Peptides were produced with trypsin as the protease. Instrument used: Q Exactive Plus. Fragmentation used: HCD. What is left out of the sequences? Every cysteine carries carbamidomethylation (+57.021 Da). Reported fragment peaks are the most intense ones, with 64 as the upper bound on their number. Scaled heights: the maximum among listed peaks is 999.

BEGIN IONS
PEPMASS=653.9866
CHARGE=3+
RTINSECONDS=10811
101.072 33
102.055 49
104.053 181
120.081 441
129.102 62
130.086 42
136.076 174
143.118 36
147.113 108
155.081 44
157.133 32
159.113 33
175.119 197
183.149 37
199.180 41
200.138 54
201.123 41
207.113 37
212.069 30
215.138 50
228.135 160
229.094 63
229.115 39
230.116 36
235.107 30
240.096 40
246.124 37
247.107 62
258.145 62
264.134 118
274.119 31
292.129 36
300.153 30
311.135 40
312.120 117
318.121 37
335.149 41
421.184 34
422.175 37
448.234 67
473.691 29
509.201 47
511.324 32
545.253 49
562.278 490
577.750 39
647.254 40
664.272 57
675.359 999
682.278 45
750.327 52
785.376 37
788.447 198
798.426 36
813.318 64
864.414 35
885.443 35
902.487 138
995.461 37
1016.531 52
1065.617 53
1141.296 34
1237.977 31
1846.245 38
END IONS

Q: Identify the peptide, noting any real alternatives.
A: QYFSSSMLNNIINLCR
P(correct): 99%

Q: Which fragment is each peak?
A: 175.119 y1, 335.149 y2, 448.234 y3, 562.278 y4, 675.359 y5, 788.447 y6, 902.487 y7, 1016.531 y8, 292.129 b2, 318.121 y2-17, 545.253 y4-17, 274.119 b2-18, 421.184 b3-18, 422.175 b3-17, 509.201 b4-17, 682.278 b6-18, 813.318 b7-18, 101.072 a1, 264.134 a2, 200.138 int. LN-28, 207.113 int. FS-28, 228.135 int. LN, 229.094 int. NN, 235.107 int. FS, 104.053 immonium M, 120.081 immonium F, 136.076 immonium Y

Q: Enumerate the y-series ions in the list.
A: y1, y2, y3, y4, y5, y6, y7 and y8.

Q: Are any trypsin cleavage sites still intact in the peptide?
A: No, none.

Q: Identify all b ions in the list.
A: b2.